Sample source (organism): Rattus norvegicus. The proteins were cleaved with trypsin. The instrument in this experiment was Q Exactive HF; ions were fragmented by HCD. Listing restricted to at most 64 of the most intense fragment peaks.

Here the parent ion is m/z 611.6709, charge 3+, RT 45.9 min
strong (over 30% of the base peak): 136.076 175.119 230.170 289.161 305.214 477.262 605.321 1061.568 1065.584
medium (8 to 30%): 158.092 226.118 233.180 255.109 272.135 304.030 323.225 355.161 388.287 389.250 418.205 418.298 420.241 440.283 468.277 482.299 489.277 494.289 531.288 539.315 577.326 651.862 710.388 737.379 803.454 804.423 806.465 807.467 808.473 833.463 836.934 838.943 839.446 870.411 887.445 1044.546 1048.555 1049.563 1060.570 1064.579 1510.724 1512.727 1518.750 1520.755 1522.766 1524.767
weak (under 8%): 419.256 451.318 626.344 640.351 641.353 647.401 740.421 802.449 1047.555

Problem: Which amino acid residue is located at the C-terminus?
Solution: R = arginine.

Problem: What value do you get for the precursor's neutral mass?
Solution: (m/z − 1.00728) × 3 = 1831.991 Da.

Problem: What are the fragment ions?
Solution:
  175.119 y1
  289.161 y2
  418.205 y3
  531.288 y4
  482.299 y5^2
  468.277 b1
  539.315 b2
  626.344 b3
  870.411 b5
  651.862 b6^2
  158.092 y1-NH3
  272.135 y2-NH3
  737.379 b4-H2O
  440.283 a1
  136.076 immonium Y
  305.214 whole tag

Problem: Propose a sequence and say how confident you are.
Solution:
1) (+304.21)-YASEDK(+304.21)LENR (very strong, 99%)

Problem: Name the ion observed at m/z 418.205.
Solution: Identity of m/z 418.205: y3 - the last 3 residues (ENR), charge 1+.

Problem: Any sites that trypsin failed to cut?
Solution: n = 1; after K6.

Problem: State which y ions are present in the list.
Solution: y1, y2, y3, y4 and y5.